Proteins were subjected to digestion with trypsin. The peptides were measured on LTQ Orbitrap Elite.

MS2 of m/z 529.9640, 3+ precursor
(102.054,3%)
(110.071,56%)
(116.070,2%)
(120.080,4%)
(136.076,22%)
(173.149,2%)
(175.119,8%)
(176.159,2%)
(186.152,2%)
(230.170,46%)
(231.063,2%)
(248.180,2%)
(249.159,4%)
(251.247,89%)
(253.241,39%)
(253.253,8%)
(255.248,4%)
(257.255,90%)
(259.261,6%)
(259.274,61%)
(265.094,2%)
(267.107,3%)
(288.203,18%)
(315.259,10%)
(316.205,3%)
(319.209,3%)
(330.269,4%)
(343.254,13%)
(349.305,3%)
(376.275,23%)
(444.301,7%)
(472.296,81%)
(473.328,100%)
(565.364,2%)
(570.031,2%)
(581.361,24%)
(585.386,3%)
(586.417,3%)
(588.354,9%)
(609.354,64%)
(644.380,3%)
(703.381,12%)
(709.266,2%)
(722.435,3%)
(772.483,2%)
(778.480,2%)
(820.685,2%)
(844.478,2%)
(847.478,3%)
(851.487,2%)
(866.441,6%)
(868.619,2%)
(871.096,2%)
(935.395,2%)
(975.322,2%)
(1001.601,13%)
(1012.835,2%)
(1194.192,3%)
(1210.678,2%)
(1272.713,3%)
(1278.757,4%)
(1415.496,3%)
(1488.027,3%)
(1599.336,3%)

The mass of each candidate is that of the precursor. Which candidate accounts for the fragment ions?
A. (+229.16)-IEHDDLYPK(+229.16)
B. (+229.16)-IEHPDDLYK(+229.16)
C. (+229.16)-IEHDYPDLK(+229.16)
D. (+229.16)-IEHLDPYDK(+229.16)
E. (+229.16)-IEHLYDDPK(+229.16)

Option E, (+229.16)-IEHLYDDPK(+229.16). The counts of b and y ions that match are 5 for A, 4 for B, 4 for C, 6 for D and 9 for E.

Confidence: 0.99
Ions assigned: [(102.054, "imm E"), (110.071, "imm H"), (136.076, "imm Y"), (230.170, "intact tag"), (231.063, "int. DD"), (267.107, "int. EH"), (315.259, "a1"), (343.254, "b1"), (376.275, "y1"), (444.301, "a2"), (472.296, "b2"), (473.328, "y2"), (581.361, "a3"), (588.354, "y3"), (609.354, "b3"), (703.381, "y4"), (722.435, "b4"), (866.441, "y5")]